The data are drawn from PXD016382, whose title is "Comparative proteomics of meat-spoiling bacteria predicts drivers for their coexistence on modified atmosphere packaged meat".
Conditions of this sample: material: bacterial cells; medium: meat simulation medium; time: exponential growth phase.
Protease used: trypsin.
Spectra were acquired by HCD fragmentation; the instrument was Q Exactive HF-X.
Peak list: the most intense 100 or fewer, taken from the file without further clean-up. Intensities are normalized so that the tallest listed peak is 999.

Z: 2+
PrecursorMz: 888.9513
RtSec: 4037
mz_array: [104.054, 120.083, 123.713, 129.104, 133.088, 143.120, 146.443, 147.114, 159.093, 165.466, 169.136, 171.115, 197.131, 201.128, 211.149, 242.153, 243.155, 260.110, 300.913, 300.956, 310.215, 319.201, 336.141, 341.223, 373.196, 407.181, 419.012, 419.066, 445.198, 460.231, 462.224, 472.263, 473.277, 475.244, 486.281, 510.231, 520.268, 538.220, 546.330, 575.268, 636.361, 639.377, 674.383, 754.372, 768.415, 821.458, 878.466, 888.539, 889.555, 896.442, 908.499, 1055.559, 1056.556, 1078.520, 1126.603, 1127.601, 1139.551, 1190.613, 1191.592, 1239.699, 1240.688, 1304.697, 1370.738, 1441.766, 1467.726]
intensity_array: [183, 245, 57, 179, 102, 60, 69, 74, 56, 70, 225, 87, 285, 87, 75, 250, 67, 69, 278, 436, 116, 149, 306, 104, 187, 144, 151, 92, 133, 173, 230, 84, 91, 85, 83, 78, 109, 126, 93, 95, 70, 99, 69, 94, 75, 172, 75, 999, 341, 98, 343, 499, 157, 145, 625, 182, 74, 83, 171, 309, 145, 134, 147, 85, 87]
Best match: FGMAMLAFSFQNLTAK
Estimated confidence: firm
Elemental formula: C82H125N19O21S2
Theoretical neutral mass: 1775.8739 Da
Precursor mass error: +8.0 ppm
Protein: Arginine-ornithine antiporter (arcD, A0A7Z8G523)
Position in protein: 55-70
Termini: one end was not made by the enzyme
Marked peaks: 147.114 = y1+ | 319.201 = y3+ | 546.330 = y5+ | 674.383 = y6+ | 821.458 = y7+ | 908.499 = y8+ | 1055.559 = y9+ | 1126.603 = y10+ | 1239.699 = y11+ | 1370.738 = y12+ | 1441.766 = y13+ | 336.141 = b3+ | 407.181 = b4+ | 538.220 = b5+ | 129.104 = y1-H2O+ | 201.128 = y2-NH3+ | 260.110 = GMA internal | 104.054 = imm. M | 120.083 = imm. F | 1056.556 = y9+ iso1 | 1127.601 = y10+ iso1